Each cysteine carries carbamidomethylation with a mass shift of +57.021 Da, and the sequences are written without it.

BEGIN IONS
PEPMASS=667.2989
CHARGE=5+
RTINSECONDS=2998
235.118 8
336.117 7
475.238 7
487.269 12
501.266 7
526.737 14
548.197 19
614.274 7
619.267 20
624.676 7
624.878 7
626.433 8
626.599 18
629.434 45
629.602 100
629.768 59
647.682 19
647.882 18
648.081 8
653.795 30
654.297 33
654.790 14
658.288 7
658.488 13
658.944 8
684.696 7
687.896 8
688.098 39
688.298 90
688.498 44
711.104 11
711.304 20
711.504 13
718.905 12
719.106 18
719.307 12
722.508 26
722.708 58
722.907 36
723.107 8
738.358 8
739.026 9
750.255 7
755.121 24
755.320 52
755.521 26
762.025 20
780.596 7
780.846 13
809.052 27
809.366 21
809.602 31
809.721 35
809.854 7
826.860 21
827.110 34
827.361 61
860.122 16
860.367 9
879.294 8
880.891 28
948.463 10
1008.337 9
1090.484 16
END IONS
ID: no confident match

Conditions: The sample was sourced from Homo sapiens. Cleavage enzyme: trypsin. Instrument: Orbitrap Fusion Lumos, CID.